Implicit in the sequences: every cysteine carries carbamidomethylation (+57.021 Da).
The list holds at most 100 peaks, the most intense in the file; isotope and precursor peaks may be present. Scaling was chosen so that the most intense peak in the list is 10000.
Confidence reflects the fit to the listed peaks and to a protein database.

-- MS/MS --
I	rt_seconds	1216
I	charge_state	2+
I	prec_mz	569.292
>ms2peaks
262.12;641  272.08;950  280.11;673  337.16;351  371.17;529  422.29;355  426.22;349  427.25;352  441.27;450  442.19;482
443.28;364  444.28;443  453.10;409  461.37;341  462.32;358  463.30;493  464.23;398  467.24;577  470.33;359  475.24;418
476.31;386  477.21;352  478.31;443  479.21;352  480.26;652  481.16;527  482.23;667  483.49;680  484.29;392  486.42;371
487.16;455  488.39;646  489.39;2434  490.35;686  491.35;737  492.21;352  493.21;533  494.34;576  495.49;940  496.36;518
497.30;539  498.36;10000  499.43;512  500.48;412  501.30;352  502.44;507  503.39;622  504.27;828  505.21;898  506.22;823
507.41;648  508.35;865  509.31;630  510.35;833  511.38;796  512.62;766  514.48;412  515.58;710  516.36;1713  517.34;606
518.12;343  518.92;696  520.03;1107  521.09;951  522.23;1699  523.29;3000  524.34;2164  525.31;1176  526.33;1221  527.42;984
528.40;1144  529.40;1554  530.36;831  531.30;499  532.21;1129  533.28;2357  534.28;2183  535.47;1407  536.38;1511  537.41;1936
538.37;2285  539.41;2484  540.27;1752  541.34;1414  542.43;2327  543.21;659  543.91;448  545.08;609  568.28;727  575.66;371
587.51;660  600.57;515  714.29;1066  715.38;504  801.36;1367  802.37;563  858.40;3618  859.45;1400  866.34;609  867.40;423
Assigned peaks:
ion	m/z
y(2)	272.08
y(3)	371.17
y(5)	529.40
y(7)	714.29
y(8)	801.36
y(9)	858.40
y(10)²⁺	498.36
b(3)	280.11
b(4)	337.16
b(6)	538.37
b(10)	866.34
b(3)-H2O	262.12
y(7) M+1	715.38
y(8) M+1	802.37
y(9) M+1	859.45
b(10) M+1	867.40
Potential peptides:
1. AAHGSNASAVPR - 0.99
Modified residues: none
Theoretical neutral mass: 1136.5687 Da
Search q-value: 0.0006
Protein: Uncharacterized protein (TCDM_04906, V5BF96)
Protein positions: 134-145
Precursor neutral mass: 1136.569 Da
Residues the ladder does not order: S8-A9, P11-R12

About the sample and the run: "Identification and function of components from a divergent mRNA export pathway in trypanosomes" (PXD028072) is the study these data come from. Source species: Trypanosoma cruzi Dm28c. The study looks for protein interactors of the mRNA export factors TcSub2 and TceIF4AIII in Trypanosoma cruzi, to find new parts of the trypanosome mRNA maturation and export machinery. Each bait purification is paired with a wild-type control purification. Conditions of this sample: strain: Dm28c; treatment: pull-down bait TcSub2. Protease used: trypsin. Acquisition instrument: LTQ Orbitrap XL ETD. Fragment tolerance: 0.5 m/z.